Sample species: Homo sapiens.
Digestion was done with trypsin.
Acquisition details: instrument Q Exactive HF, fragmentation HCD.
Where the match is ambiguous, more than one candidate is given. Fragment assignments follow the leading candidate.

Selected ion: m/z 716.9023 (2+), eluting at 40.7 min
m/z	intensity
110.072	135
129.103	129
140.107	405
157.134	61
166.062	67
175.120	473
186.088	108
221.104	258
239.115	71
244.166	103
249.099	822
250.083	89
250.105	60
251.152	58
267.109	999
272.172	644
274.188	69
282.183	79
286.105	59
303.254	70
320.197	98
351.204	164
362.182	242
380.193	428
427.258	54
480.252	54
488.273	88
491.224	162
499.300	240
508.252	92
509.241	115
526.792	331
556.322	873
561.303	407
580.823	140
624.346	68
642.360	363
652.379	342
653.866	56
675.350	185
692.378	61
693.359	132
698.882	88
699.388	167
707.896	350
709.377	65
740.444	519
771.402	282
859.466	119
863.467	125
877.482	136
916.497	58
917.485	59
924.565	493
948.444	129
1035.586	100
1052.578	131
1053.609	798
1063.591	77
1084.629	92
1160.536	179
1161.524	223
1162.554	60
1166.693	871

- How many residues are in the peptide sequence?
  A total of 11 residues.

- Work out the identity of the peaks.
  y1 +R at 175.120 | y2 +V at 274.188 | y4 +PQ at 499.300 | y5 +G at 556.322 | y6 +K[Propionyl] at 740.444 | y7 +K[Propionyl] at 924.565 | y8 +E at 1053.609 | y9 +L at 1166.693 | y10(2+) +H at 652.379 | b2 +EH at 267.109 | b3 +L at 380.193 | b4 +E at 509.241 | b5 +K[Propionyl] at 693.359 | b6 +K[Propionyl] at 877.482 | b2-H2O at 249.099 | b3-H2O at 362.182 | b4-H2O at 491.224 | b5-H2O at 675.350 | b6-H2O at 859.466 | b7-H2O at 916.497 | a2 at 239.115 | precursor-H2O(2+) at 707.896 | internal HL at 251.152 | internal LEK[Propionyl] at 427.258 | immonium H at 110.072

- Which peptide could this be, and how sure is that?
  EHLEK[Propionyl]K[Propionyl]GPQVR (probable, 90%)

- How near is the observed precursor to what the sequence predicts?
  We calculate m/z 716.8990, so the error is +4.6 ppm.

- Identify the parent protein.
  Keratin, type I cytoskeletal 18 (KRT18, P05783), residues 114 to 124.